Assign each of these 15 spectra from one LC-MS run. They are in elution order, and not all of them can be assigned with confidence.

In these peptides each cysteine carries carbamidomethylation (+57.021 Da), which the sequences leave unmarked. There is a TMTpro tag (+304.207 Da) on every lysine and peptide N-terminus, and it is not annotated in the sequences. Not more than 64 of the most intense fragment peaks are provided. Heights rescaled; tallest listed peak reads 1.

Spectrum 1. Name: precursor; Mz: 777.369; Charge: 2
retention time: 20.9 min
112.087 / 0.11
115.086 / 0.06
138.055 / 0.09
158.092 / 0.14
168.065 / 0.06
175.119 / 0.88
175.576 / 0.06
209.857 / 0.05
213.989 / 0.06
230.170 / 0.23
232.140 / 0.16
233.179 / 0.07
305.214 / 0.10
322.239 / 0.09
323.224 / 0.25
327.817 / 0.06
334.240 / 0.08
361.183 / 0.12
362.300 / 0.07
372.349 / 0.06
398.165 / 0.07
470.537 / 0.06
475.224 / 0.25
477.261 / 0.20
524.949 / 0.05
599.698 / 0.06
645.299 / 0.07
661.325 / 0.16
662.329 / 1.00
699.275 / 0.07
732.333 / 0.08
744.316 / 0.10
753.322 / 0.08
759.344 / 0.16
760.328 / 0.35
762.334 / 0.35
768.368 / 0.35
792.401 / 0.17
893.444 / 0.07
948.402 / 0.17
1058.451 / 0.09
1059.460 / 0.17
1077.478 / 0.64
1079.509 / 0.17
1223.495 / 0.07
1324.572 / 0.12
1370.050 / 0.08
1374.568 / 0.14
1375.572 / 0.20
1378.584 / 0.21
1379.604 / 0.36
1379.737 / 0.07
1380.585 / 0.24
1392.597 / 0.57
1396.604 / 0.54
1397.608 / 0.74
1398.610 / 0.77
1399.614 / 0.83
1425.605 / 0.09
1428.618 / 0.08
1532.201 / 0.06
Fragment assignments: none
Peptide call: unassigned

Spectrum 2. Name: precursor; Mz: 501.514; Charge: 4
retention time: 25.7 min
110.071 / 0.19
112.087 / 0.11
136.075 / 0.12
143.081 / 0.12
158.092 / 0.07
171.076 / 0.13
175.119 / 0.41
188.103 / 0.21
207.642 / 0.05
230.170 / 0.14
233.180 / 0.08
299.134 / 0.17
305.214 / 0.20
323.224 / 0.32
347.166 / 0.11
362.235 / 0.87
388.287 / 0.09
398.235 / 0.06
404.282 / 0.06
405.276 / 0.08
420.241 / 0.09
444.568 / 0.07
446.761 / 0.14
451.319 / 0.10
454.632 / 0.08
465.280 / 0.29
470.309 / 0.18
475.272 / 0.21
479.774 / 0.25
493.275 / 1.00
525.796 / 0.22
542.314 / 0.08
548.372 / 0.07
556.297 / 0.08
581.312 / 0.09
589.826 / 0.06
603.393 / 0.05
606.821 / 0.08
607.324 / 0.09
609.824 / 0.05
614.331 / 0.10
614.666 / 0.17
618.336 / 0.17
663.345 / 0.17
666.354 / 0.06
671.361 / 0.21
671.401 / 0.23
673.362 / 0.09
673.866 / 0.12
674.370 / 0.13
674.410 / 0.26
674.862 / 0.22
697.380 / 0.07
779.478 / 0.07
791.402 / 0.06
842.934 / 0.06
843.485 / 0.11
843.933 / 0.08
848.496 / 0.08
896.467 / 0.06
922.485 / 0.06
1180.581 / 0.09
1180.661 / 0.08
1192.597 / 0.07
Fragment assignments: none
Peptide call: not identified

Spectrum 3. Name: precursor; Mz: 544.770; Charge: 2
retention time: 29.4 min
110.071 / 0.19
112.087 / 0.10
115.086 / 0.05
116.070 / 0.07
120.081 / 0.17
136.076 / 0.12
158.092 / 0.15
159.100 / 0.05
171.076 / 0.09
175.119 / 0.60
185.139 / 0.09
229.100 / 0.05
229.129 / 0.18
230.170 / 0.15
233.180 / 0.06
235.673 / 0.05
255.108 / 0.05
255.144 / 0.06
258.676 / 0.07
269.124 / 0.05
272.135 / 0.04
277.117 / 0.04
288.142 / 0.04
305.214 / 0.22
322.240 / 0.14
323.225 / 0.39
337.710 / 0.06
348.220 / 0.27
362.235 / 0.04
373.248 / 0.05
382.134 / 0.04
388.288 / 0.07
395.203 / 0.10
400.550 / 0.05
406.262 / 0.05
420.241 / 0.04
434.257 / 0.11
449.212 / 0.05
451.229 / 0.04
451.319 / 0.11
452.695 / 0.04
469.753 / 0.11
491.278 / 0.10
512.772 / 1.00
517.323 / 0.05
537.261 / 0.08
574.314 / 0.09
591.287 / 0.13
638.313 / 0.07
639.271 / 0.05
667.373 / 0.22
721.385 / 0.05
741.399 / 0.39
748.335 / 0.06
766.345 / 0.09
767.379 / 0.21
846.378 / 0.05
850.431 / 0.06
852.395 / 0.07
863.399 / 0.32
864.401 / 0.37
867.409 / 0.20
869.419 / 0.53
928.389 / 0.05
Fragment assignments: none
Peptide call: no confident match

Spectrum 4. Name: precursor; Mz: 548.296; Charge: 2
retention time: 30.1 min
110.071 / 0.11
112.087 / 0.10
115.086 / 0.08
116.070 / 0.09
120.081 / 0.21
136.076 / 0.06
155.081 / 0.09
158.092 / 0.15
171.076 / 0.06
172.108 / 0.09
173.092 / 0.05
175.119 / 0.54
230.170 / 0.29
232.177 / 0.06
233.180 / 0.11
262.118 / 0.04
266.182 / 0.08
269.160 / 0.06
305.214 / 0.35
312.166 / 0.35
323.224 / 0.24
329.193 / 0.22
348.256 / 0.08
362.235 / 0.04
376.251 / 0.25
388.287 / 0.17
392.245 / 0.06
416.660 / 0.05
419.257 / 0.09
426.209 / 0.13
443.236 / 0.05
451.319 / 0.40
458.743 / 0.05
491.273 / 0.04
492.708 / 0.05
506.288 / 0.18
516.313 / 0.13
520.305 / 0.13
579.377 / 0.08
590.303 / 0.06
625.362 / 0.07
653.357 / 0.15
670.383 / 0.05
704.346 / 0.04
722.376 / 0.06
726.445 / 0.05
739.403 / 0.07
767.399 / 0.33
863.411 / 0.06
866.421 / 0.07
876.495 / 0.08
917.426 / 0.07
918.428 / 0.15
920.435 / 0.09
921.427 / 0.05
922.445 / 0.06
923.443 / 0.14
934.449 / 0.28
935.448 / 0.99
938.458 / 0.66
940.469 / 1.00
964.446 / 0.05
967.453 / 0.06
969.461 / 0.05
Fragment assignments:
- y1 +R, 175.119
- y3 +PG, 329.193
- y4 +N, 443.236
- y5 +F, 590.303
- y6 +N, 704.346
- b1 +S, 392.245
- b2 +N, 506.288
- b3 +F, 653.357
- b4 +N, 767.399
- y1-NH3, 158.092
- y3-NH3, 312.166
- y4-NH3, 426.209
- a3, 625.362
- a4, 739.403
- immonium R-NH3, 112.087
- immonium F, 120.081
- cleaved tag, 305.214
Peptide call: SNFNPGR
Confidence: moderate
Alternative assignments: none in contention

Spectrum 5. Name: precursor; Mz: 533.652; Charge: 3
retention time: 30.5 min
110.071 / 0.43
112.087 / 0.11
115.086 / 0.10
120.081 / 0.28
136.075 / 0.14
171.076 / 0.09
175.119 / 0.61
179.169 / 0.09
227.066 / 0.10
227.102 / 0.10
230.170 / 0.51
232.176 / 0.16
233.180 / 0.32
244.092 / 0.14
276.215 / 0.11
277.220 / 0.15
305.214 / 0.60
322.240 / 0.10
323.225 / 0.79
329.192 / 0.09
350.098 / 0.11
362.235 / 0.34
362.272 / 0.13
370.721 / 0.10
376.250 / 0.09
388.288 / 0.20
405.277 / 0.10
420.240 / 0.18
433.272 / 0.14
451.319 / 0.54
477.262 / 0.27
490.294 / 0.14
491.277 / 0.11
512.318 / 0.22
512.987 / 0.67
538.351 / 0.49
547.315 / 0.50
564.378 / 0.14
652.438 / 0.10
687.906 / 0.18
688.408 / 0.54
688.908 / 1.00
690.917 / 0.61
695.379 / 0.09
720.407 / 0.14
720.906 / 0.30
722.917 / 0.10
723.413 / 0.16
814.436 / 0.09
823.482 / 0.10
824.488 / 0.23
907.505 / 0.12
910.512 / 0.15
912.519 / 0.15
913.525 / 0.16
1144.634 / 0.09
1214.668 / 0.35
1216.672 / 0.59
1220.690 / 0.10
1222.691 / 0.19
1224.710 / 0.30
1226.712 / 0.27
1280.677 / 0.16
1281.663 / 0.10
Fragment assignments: none
Peptide call: no confident match

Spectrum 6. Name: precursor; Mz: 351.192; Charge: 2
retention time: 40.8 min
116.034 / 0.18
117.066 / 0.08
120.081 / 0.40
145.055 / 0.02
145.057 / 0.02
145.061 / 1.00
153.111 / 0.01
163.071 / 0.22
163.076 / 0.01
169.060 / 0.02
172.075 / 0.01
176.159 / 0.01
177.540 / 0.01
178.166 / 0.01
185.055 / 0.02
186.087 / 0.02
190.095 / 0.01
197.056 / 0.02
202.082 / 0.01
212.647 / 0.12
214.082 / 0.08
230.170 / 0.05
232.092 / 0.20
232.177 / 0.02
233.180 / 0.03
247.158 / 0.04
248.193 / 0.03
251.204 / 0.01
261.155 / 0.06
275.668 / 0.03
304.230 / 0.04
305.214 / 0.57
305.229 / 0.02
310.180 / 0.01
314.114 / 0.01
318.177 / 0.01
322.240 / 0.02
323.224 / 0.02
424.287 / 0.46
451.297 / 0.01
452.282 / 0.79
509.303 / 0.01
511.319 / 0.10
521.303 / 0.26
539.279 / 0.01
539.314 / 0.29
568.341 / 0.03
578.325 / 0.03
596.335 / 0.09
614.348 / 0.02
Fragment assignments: none
Peptide call: no reliable match

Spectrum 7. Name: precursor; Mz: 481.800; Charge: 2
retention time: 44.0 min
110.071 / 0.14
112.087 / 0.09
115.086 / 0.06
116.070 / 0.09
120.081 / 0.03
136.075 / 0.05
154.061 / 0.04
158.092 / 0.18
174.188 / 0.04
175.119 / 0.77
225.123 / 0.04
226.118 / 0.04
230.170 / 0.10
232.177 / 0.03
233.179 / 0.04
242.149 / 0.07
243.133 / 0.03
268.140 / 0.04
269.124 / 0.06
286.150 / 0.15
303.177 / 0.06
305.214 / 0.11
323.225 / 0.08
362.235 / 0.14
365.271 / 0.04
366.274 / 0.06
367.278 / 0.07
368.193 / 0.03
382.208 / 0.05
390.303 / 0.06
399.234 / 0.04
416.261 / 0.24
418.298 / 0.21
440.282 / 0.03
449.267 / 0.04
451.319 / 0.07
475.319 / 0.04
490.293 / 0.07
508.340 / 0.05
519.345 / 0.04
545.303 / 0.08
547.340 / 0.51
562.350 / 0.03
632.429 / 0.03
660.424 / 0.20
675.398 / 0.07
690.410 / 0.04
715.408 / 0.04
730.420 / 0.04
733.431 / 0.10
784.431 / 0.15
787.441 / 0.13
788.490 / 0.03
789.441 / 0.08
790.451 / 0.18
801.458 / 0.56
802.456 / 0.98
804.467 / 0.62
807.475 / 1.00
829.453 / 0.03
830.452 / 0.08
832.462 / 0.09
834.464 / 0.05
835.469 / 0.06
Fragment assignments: none
Peptide call: unassigned

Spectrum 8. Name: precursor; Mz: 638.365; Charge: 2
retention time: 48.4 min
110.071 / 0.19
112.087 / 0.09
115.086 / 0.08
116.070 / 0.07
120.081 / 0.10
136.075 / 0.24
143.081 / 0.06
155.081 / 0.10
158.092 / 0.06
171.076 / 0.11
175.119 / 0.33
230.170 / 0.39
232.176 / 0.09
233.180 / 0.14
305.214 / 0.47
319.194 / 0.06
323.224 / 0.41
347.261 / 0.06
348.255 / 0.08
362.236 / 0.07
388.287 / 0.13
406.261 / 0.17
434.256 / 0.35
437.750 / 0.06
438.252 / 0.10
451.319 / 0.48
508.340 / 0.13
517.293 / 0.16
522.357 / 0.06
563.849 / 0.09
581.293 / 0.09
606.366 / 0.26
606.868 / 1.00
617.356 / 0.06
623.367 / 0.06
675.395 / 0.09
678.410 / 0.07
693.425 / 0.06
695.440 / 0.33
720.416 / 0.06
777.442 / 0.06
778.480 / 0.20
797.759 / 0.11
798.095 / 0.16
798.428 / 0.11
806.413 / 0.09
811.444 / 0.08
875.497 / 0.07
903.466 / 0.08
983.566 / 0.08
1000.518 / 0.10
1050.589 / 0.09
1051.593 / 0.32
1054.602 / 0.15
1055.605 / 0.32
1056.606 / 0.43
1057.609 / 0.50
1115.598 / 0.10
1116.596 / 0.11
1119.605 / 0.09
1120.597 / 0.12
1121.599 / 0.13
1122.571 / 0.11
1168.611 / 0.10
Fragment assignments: none
Peptide call: none found

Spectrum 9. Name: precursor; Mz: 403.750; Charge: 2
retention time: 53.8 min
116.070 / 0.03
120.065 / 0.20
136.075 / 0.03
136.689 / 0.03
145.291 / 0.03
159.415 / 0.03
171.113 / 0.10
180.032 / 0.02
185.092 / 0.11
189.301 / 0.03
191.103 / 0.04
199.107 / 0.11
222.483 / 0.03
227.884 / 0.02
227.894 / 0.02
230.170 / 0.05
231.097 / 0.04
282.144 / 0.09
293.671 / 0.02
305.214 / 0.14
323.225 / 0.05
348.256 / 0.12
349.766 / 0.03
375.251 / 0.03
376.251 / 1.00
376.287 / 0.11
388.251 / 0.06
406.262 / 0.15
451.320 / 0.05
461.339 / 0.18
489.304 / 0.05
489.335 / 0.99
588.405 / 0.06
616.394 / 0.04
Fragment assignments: none
Peptide call: no reliable match

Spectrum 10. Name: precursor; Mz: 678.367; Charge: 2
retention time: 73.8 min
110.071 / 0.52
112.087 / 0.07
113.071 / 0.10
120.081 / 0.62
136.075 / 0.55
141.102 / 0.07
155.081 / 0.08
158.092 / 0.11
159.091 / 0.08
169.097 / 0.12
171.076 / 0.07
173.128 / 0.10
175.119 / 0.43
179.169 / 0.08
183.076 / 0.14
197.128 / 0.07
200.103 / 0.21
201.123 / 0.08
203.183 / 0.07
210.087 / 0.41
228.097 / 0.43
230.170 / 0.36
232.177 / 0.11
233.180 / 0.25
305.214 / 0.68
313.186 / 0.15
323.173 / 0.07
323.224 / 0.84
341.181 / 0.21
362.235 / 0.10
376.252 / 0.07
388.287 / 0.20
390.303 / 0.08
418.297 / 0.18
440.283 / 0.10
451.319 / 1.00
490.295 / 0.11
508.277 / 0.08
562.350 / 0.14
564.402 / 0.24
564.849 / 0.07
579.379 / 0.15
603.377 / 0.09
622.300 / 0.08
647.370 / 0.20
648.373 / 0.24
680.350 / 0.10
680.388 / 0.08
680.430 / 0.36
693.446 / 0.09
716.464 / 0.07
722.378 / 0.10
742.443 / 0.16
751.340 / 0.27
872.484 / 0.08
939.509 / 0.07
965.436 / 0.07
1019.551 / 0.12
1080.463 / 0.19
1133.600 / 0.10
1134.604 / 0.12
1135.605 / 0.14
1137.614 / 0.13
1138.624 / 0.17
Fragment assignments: none
Peptide call: unknown

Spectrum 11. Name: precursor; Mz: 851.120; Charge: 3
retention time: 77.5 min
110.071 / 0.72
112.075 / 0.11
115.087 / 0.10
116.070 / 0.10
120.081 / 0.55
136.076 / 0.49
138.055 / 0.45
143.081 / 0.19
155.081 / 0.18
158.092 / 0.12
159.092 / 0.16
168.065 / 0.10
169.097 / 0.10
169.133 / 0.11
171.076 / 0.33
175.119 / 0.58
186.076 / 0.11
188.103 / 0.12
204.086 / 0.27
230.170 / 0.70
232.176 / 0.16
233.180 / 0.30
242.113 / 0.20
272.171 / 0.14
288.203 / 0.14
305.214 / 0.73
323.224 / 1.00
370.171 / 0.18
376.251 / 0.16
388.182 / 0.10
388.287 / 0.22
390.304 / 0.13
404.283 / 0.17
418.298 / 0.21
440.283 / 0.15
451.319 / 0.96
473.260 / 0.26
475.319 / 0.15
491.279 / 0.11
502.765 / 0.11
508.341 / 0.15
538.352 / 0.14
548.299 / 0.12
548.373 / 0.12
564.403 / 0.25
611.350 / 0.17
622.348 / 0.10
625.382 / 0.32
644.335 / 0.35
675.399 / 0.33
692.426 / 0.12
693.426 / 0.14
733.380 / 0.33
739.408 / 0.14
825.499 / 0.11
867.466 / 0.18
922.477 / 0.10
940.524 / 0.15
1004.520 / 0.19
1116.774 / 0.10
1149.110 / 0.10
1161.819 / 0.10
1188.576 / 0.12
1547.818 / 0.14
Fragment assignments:
- y1 +K, 451.319
- y2 +C, 611.350
- y3 +Q, 739.408
- y4 +Q, 867.466
- y5 +H, 1004.520
- y5++, 502.765
- b1 +L, 418.298
- b3 +QF, 693.426
- b5++ +HD, 473.260
- b9++, 644.335
- b11 +IF, 1547.818
- a1, 390.304
- immonium H, 110.071
- immonium F, 120.081
- cleaved tag, 305.214
Peptide call: LQFHDVAGDIFHQQCK
Confidence: high
Alternative assignments: none in contention

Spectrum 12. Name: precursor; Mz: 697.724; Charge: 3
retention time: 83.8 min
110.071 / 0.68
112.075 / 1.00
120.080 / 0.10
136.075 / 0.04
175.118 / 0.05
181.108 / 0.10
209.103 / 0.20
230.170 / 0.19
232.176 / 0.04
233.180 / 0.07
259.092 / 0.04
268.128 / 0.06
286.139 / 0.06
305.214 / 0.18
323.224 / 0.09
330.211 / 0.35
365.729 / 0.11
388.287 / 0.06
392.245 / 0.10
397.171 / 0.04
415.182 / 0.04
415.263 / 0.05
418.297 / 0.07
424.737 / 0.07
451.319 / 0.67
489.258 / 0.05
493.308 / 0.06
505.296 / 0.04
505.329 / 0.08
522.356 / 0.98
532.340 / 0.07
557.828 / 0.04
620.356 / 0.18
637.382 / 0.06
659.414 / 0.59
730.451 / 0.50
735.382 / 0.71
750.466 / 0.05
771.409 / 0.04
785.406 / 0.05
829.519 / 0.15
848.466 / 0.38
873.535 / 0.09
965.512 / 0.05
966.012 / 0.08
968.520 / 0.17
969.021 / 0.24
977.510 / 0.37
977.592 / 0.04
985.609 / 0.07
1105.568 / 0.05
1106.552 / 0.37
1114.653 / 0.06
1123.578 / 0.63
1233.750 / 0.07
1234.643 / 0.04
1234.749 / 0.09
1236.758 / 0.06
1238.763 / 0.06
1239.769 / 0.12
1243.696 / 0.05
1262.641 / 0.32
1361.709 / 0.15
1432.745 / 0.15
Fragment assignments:
- y1 +R, 175.118
- y9, 1114.653
- y9++, 557.828
- y10 +E, 1243.696
- b1 +S, 392.245
- b5, 735.382
- b6 +L, 848.466
- b7 +E, 977.510
- cleaved tag, 305.214
Peptide call: SGSQALEVTRERAINR
Confidence: low
Alternative assignments: none in contention

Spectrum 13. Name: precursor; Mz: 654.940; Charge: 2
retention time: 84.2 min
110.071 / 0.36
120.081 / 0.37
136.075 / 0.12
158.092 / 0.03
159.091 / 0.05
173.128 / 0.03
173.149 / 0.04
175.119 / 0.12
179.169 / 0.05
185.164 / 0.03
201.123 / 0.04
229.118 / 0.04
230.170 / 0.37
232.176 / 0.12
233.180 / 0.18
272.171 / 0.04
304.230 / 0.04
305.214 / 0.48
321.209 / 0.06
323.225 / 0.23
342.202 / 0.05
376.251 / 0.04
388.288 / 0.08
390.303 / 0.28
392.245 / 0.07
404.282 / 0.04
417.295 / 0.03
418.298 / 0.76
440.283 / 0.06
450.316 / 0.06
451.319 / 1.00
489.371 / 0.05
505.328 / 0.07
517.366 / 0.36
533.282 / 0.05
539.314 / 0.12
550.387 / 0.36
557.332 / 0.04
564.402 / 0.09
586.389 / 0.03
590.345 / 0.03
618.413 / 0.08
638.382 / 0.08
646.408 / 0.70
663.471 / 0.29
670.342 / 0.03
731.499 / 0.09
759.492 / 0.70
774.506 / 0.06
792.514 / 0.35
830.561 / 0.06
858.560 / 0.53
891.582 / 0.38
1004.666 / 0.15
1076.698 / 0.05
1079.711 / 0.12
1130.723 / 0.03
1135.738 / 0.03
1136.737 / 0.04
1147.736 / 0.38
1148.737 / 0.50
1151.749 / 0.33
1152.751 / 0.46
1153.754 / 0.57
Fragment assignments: none
Peptide call: no reliable match

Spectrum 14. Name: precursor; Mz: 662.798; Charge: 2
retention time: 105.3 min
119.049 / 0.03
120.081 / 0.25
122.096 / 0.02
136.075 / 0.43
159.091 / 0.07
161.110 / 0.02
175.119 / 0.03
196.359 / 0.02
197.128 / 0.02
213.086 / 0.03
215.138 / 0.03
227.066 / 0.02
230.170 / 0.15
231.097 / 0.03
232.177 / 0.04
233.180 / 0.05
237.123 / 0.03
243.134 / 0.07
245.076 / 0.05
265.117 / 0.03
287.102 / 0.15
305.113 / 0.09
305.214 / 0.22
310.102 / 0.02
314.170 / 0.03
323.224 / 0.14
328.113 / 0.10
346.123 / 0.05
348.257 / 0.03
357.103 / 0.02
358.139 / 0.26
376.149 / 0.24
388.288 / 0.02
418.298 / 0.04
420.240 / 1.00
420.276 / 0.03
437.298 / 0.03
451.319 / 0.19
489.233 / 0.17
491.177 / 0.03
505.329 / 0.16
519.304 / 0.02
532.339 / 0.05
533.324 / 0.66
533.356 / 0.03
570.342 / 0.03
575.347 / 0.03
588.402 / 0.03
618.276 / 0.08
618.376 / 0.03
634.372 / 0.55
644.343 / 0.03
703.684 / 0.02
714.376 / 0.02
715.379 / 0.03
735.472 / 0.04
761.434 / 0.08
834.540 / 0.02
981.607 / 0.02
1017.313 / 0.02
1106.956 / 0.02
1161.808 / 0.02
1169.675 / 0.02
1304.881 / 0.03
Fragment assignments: none
Peptide call: no peptide assigned

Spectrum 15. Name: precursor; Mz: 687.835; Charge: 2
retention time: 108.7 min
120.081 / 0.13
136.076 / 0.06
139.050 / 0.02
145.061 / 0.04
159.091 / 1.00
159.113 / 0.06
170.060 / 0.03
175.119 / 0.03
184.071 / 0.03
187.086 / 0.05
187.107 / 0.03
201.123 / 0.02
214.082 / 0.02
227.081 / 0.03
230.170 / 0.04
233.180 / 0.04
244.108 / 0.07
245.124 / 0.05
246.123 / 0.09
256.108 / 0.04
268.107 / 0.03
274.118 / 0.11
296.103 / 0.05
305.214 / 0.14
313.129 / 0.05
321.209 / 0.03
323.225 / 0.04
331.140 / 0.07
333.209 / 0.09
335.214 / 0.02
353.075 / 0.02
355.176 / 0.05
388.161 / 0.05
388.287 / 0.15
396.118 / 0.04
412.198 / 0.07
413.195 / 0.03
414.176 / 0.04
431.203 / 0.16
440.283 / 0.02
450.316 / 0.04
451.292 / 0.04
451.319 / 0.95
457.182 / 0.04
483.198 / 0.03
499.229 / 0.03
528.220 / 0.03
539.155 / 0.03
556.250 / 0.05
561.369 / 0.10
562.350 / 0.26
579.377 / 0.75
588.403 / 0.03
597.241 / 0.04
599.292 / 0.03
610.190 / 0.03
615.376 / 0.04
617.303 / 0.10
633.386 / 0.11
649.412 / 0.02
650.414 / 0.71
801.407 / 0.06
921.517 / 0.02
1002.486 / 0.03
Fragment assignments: none
Peptide call: not identified

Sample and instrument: This one is from Homo sapiens. Digest: trypsin. For these measurements the instrument was Orbitrap Exploris 480 and fragmentation was done by HCD.